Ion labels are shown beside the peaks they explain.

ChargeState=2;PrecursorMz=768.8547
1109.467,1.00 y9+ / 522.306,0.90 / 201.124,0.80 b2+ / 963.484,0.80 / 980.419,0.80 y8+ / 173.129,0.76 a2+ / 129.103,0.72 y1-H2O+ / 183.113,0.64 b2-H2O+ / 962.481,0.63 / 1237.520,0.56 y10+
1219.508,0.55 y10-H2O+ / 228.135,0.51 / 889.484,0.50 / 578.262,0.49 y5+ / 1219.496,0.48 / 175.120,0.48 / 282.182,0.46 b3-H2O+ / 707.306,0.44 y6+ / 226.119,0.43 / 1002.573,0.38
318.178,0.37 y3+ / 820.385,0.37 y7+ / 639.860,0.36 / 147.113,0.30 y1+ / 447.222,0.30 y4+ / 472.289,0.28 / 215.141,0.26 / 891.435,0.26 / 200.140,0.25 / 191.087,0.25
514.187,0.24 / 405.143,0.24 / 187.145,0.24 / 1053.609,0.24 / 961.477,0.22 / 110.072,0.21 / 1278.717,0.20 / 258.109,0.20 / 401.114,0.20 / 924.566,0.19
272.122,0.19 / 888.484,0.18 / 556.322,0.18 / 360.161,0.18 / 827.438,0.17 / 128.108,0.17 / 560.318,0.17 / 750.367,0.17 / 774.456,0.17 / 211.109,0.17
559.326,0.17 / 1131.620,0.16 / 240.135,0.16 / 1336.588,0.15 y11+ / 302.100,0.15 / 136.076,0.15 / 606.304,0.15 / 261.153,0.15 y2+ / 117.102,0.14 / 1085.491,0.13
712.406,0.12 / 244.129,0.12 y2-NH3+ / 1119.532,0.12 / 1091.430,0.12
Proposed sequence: VTVQEC[Carbamidomethyl]LEMEGNK - 99%
PTMs: carbamidomethylation on C6
Chemical formula: C62H105N17O24S2
Organism: Streptomyces rimosus
Neutral mass: 1535.695 Da
Stretches of unproven order: V1-T2

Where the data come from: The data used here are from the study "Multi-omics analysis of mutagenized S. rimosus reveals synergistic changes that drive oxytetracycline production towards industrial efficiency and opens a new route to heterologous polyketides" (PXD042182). Biological source: Streptomyces rimosus subsp. rimosus. Glass-bead lysis in ammonium bicarbonate, trifluoroethanol, DTT/iodoacetamide, trypsin digestion, SepPak cleanup; nanoLC C18 67 min gradient on Q Exactive Plus, data-dependent top 10 HCD; MaxQuant label-free quantification. The sample: material: cells. Proteins were cut into peptides with trypsin. Fragment peaks have been charge-reduced to 1+ wherever their charge could be determined.